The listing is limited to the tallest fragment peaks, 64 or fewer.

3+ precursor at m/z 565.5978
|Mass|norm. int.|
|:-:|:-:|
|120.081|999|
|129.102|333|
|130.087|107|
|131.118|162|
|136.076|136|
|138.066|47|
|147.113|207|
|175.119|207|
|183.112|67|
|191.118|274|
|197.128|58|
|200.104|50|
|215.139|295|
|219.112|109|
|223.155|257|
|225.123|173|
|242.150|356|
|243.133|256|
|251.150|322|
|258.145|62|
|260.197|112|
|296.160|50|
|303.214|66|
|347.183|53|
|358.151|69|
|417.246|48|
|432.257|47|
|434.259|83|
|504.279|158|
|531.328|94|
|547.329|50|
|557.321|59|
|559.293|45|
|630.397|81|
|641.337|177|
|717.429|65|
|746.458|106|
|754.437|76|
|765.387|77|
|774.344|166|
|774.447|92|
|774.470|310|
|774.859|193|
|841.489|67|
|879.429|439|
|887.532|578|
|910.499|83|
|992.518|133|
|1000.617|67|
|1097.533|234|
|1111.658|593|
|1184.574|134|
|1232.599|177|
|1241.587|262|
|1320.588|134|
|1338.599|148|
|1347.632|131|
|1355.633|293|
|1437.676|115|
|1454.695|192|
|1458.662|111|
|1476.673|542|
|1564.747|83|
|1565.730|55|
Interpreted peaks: 147.113 [y1 +K] | 559.293 [y9^2] | 1232.599 [y10 +D] | 1347.632 [y11 +D] | 1476.673 [y12 +E] | 219.112 [b2 +FA] | 129.102 [y1-H2O] | 130.087 [y1-NH3] | 258.145 [y2-NH3] | 1458.662 [y12-H2O] | 191.118 [a2] | 120.081 [immonium F]
Top hit: FAEDDRIEQMNAQK
Estimated confidence: 0.90
Mods: none; Matched intensity: 27%; Backbone bonds with an ion: 5 of 13; Protein's organism: Nematostella vectensis; Neutral mass: 1693.772 Da

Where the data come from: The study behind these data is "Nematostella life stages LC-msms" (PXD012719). The biological material was derived from Nematostella vectensis. The enzyme used for digestion was trypsin. Instrument: Q Exactive. Note that fragments of known charge are reported as if singly charged.